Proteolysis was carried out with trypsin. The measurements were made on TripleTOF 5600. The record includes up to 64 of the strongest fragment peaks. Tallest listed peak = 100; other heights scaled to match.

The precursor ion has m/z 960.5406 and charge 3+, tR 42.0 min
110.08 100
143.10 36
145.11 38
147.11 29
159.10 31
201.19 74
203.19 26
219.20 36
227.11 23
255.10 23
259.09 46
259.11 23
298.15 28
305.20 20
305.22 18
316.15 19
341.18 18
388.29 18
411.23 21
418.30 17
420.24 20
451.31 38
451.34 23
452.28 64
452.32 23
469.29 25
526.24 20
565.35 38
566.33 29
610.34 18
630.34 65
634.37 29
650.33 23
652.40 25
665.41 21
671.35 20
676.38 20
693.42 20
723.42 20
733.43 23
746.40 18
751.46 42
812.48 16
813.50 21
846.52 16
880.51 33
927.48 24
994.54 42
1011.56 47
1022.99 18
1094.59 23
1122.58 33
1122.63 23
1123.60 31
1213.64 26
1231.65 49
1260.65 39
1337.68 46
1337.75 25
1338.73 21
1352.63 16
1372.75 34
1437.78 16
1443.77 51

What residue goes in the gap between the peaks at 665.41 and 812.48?
The two peaks differ by 147.07; this matches phenylalanine (F), residue mass 147.07.

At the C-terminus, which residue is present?
Lysine (K)

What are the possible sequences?
(itraq8)-FISVENQHLAVPEAIDFVDK(itraq8)
Certainty: high, 99%

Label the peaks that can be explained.
665.41 -> y(3) | 812.48 -> y(4) | 1337.75 -> y(9) | 452.28 -> b(1) | 652.40 -> b(3) | 751.46 -> b(4) | 880.51 -> b(5) | 994.54 -> b(6) | 1122.63 -> b(7) | 630.34 -> b(8)++ | 1372.75 -> b(9) | 1443.77 -> b(10) | 1094.59 -> y(7)-NH3 | 634.37 -> b(3)-H2O | 411.23 -> internal PEAI

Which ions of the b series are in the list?
b1, b3, b4, b5, b6, b7, b8, b9 and b10.

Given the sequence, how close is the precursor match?
The calculated m/z is 960.5303, so the error is +10.7 ppm.